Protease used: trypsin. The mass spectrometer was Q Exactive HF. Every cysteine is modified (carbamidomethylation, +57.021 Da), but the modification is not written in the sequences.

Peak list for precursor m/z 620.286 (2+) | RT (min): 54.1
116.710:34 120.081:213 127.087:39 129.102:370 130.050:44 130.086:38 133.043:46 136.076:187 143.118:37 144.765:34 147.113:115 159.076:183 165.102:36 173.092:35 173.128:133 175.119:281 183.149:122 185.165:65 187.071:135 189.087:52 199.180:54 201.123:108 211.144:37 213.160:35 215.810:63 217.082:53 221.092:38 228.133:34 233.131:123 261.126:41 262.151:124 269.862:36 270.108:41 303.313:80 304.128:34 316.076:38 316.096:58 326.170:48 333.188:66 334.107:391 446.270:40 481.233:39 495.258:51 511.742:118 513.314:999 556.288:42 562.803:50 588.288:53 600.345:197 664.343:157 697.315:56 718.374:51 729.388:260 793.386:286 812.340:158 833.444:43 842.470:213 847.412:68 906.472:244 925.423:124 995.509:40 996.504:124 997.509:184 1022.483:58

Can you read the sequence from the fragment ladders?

The precursor ion at m/z 620.286 carries charge 2+, so its neutral mass is 1238.557 Da.

Here is the y series, read from the C-terminus and starting from water plus a proton (19.018):
y1 175.119: +156.101 = R
y2 262.151: +87.032 = S
y3 333.188: +71.037 = A
y4 446.270: +113.082 = L/I
y6 664.343: +218.073 = a gap that could be A + M(+15.99), or M + S
y7 793.386: +129.043 = E
y8 906.472: +113.086 = L/I
What remains between the final y ion and the whole peptide (MH+)? 333.09 = residues not identified by this step

The b series goes from the N-terminus, and its starting value is a proton (1.007):
b ion 187.071: +186.064 = a gap that could be W, or A + D, or E + G
b ion 334.107: +147.036 = M(+15.99)

So far the sequence reads <gap 186.064>M(+15.99)LE<gap 218.073>LASR, with masses in place of the unread parts. I and L are not distinguished.

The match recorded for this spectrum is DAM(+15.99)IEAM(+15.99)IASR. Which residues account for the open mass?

DA accounts for the 186.064 gap (calc. 186.064).
AM(+15.99) accounts for the 218.073 gap (calc. 218.073).
Peptide mass: 1238.564 Da (calculated).

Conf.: 99%
Ions assigned:
159.076	a(2)
175.119	y(1)
187.071	b(2)
262.151	y(2)
270.108	b(3)-CH4SO
316.096	b(3)-H2O
333.188	y(3)
334.107	b(3)
446.270	y(4)
588.288	precursor-CH4SO(2+)
600.345	y(6)-CH4SO
664.343	y(6)
729.388	y(7)-CH4SO
793.386	y(7)
842.470	y(8)-CH4SO
906.472	y(8)